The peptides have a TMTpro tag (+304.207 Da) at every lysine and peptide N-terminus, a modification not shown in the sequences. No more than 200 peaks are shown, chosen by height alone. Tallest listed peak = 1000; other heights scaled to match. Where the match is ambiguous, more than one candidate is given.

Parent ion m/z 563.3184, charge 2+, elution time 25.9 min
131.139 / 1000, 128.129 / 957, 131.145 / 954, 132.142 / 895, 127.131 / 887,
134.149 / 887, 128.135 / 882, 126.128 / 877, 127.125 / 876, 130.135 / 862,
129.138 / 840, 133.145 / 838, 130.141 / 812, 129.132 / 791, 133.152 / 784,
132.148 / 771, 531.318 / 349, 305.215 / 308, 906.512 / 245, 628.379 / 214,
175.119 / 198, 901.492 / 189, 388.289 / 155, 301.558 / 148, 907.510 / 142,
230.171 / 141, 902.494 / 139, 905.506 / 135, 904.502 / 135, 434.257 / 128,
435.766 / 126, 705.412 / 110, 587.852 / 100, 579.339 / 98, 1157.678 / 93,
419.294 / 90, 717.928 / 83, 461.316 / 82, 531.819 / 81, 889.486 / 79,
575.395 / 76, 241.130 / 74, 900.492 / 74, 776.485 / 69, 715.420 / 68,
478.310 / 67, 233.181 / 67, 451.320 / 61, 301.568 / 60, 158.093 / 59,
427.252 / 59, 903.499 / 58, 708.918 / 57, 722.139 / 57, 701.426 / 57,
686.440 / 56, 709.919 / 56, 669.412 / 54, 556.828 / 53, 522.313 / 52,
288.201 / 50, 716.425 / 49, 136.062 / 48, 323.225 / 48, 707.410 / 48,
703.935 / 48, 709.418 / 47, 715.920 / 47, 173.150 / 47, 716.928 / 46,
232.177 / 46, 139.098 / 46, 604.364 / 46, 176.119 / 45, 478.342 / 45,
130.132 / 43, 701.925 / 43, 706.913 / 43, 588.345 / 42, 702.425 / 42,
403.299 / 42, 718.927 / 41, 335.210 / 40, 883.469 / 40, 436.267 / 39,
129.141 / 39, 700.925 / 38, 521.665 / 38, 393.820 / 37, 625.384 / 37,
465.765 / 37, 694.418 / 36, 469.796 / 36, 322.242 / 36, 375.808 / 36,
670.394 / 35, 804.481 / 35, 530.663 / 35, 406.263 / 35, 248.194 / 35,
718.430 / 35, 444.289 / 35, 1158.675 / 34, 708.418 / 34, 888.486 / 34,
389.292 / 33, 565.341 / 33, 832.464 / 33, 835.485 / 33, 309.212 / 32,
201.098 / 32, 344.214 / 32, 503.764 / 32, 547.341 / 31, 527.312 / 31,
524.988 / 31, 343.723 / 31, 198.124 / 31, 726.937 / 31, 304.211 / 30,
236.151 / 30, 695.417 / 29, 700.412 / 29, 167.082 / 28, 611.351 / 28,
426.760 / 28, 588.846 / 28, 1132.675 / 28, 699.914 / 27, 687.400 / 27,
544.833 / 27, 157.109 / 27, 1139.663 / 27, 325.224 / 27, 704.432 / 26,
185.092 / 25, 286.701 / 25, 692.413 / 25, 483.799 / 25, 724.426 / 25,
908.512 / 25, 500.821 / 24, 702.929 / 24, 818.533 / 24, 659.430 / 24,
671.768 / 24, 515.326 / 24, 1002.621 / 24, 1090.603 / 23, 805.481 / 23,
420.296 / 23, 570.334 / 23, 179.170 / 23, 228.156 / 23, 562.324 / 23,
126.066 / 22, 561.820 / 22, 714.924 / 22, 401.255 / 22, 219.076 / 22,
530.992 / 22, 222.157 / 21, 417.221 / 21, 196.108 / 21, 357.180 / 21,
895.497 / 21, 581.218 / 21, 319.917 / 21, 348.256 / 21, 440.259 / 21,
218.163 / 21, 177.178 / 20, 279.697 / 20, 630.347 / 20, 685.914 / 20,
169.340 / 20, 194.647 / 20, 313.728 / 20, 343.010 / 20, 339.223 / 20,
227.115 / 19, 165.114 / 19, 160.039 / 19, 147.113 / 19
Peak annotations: reporter ion 131.14; reporter ion 128.13; reporter ion 131.15; reporter ion 132.14; reporter ion 127.13; reporter ion 134.15; reporter ion 128.14; reporter ion 126.13; reporter ion 127.13; reporter ion 130.14; reporter ion 129.14; reporter ion 133.15; reporter ion 130.14; reporter ion 129.13; reporter ion 133.15; reporter ion 132.15; precursor-CH4SO 2+ 531.32; intact tag 305.22; y(6)-CH4SO 628.38; y(1) 175.12; b(1) 434.26; b(4) 705.41; precursor-CH4SO 2+ M+1 531.82; a(5) 776.49; y(1)-NH3 158.09; b(3) 604.36; reporter ion 130.13; reporter ion 129.14; b(5) 804.48; a(1) 406.26; b(2) 547.34; b(4)-H2O 687.40; y(1)-H2O 157.11; b(5) M+1 805.48
Matches:
1. ELGTVM[+15.9949]R, probability 0.90
Formula: C41[13C]7H85N11[15N]2O15S; Theoretical neutral mass: 1124.6184 Da; Matched intensity: 70%; Bond coverage: 6 of 6; Precursor neutral mass: 1124.622 Da; Residues whose order the peaks leave open: none

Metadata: This one is from Mus musculus. Conditions of this sample: material: brain. Cleavage enzyme: trypsin. For these measurements the instrument was Q Exactive HF and fragmentation was done by HCD.